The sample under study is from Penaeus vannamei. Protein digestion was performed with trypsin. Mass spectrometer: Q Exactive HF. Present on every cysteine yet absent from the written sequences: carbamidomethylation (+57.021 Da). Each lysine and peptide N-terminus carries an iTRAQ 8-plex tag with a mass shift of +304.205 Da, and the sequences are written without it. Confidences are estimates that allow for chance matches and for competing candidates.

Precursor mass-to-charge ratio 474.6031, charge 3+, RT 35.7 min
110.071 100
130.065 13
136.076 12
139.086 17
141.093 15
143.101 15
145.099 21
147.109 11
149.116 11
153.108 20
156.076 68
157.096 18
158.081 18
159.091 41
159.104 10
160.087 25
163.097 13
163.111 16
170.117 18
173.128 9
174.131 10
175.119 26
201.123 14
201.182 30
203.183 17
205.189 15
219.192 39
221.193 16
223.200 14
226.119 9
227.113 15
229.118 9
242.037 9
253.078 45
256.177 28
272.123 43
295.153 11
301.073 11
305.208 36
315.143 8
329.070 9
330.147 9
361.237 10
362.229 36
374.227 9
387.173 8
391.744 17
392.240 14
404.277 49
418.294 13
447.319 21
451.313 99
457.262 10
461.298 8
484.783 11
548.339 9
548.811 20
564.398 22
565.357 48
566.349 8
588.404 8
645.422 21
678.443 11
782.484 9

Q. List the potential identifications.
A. VAIGHWQVAH 99%

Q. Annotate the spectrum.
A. imm(H) = 110.071, y1 = 156.076, imm(W) = 159.091, y2 = 227.113, b5++ = 391.744, b1 = 404.277, a2 = 447.319, b6++ = 484.783, b7++ = 548.811, b3 = 588.404, b4 = 645.422, b5 = 782.484

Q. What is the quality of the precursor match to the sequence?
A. That is an error of -0.5 ppm, since the calculated m/z is 474.6034.

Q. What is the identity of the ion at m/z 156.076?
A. The peak at m/z 156.076 is y1: the last residue (H), charge 1+.